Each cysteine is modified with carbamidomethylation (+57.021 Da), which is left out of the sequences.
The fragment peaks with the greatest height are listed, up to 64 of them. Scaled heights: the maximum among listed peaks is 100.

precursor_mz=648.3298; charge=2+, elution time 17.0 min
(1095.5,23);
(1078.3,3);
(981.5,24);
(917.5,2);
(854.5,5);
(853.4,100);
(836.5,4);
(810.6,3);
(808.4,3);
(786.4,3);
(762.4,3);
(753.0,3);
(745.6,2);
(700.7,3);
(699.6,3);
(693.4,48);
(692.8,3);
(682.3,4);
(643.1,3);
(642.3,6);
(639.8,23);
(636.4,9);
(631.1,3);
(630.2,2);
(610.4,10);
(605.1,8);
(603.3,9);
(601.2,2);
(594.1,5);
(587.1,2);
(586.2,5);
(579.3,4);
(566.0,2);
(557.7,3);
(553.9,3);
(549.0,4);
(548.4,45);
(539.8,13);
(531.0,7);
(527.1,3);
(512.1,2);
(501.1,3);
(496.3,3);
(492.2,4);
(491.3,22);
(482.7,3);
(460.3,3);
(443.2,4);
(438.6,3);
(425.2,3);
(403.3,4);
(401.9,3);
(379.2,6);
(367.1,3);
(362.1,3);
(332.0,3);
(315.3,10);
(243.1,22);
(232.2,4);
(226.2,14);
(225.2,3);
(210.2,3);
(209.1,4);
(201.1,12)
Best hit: SINKCGGSIFGR
ID confidence: 99%
Also possible: none
PTMs: only the fixed ones
Calculated mass: 1294.6452 Da
Precursor mass error: -0.1 ppm
Explained intensity: 64%
Cleavages seen: 8 of 11
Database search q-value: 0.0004
Protein's organism: Caenorhabditis elegans
Neutral mass: 1294.645 Da
Order taken from the database: S1-I2, S8-I9, G11-R12
Peak annotations: y2 (232.2) | y3 (379.2) | y5 (579.3) | y6 (636.4) | y7 (693.4) | y8 (853.4) | y9 (981.5) | y9²⁺ (491.3) | y10 (1095.5) | y10²⁺ (548.4) | b2 (201.1) | b3 (315.3) | b4 (443.2) | b5 (603.3) | b9 (917.5) | y8-NH3 (836.5) | b4-H2O (425.2) | b5-NH3 (586.2) | b6-H2O (642.3) | b8-H2O (786.4) | b5-NH3 isotope (587.1) | y8 isotope (854.5)

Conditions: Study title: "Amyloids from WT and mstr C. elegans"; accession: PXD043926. The origin of the sample is Caenorhabditis elegans. Sample conditions: strain: N2; genotype: wild type; material: whole worms; time: young adult; extract: amyloid enrichment (water-recovered, NaCl-precipitated insoluble fraction). enzyme=trypsin. Instrument: Orbitrap Fusion Lumos (fragmentation by HCD). Fragments were measured at unit resolution, so match them within 0.5 m/z.